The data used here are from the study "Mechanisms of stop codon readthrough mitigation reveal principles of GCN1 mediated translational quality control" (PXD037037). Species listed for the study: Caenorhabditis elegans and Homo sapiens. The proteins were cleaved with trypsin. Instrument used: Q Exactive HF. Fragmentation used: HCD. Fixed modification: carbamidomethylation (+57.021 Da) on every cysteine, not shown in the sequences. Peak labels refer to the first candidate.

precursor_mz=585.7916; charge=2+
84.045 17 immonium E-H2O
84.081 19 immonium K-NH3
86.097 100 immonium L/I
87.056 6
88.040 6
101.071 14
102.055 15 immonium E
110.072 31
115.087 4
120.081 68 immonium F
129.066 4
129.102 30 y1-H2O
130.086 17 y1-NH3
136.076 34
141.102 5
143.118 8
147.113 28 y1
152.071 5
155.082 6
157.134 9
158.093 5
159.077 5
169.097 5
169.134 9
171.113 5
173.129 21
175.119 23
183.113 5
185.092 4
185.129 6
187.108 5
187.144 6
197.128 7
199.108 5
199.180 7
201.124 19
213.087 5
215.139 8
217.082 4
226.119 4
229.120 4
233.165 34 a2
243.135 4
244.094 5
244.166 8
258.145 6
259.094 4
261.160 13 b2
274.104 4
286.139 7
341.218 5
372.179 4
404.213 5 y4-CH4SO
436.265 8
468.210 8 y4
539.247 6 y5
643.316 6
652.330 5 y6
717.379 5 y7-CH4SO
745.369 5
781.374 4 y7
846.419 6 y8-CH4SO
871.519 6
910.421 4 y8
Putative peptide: FLEELASM(+15.99)SK
Probability correct: 0.99
PTMs: oxidation on M8; Elemental formula: C51H83N11O18S; Intensity explained: 51%; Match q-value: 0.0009; Measured neutral mass: 1169.569 Da; Stretches of unproven order: F1-L2, S7-S9